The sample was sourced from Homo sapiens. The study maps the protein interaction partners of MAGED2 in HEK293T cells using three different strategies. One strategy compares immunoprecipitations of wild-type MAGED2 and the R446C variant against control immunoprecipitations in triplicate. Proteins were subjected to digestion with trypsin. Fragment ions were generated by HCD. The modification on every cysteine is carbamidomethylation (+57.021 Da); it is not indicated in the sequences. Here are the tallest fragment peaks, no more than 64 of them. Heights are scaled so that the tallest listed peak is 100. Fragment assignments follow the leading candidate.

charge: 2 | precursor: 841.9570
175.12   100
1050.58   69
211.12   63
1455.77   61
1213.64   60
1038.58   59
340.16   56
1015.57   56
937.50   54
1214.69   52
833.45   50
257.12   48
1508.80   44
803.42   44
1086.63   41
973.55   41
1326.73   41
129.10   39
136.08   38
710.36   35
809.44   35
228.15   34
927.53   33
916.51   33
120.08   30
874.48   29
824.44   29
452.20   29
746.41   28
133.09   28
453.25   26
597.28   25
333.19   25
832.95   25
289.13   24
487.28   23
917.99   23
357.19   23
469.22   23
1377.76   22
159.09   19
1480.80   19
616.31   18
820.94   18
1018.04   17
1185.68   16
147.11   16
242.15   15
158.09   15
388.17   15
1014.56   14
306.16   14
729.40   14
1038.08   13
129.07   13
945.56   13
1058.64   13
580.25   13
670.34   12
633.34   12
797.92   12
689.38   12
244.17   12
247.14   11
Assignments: y1 = 175.12, y2 = 306.16, y3 = 469.22, y4 = 597.28, y5 = 710.36, y6 = 809.44, y7 = 937.50, y8 = 1050.58, y9 = 1213.64, y10 = 1326.73, y11 = 1455.77, b2 = 228.15, b3 = 357.19, b5 = 633.34, b7 = 874.48, b8 = 973.55, b8²⁺ = 487.28, b9 = 1086.63, b10 = 1214.69, b11 = 1377.76, b11²⁺ = 689.38, b12 = 1508.80, y1-NH3 = 158.09, y2-NH3 = 289.13, y3-NH3 = 452.20, y4-NH3 = 580.25, y12-NH3²⁺ = 797.92, b2-NH3 = 211.12, b3-NH3 = 340.16, b4-NH3 = 453.25, b5-NH3 = 616.31, b6-NH3 = 729.40, a9 = 1058.64, a12 = 1480.80, precursor-H2O²⁺ = 832.95, precursor-NH3²⁺ = 833.45, int LQ = 242.15, Y immonium = 136.08
Likeliest peptide: ARELYLQVIQYMR
Conf.: near certain, 99%
PTMs: none
Chemical formula: C76H123N21O20S
Calculated mass: 1681.8974 Da
Precursor mass error: +1.2 ppm
Share of listed intensity explained: 66%
Source protein: Serine/threonine-protein kinase RIO1 (RIOK1, Q9BRS2)
Residues whose order the peaks leave open: A1-R2